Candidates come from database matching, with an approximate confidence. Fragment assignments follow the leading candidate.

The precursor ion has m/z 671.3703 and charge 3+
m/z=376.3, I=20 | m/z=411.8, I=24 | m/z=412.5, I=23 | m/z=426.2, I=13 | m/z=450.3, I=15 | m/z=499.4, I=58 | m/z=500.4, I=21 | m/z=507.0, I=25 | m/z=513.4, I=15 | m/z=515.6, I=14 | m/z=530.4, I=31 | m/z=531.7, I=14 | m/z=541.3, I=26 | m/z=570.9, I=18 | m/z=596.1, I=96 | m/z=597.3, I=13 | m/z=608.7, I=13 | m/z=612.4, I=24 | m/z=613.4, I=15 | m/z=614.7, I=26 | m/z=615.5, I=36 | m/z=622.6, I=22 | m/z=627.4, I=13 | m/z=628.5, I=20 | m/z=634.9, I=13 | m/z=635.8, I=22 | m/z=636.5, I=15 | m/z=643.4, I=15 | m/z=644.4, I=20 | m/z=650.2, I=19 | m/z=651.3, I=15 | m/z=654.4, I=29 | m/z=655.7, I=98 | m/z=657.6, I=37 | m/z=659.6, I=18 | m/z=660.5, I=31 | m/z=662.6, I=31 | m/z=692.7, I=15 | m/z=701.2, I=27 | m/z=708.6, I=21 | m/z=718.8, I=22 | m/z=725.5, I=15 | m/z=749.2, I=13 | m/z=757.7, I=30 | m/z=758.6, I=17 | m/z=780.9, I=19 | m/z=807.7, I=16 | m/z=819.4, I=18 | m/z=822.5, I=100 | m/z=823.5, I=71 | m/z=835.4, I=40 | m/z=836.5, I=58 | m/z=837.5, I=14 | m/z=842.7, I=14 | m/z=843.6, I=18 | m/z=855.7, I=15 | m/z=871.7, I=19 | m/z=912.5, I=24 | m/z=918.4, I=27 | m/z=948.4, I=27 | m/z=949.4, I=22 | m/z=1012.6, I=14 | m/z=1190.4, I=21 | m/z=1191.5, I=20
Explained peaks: 499.4 [y4], 612.4 [y5], 725.5 [y6], 822.5 [y7], 411.8 [y7^2], 654.4 [y11^2], 835.4 [b4], 948.4 [b5], 596.1 [b7^2], 644.4 [b8^2], 500.4 [y4 13C]
Top candidate: (tmt)-FC(nem)TELNQPILPNIR
Confidence: 0.99
PTMs: a TMT 6/10/11-plex tag on the N-terminus and N-ethylmaleimide on C2
Calculated mass: 2011.0764 Da
Precursor error: +6.3 ppm
Share of listed intensity explained: 27%
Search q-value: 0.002
Organism: Mus musculus
Neutral mass: 2011.089 Da

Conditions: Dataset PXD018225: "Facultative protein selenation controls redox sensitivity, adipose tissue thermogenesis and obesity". The sample material stems from Mus musculus. The proteins underwent trypsin digestion. The spectra come from LTQ Orbitrap Velos, and fragmentation was by CID. Fragment masses are of low resolution, good to about 0.5 m/z.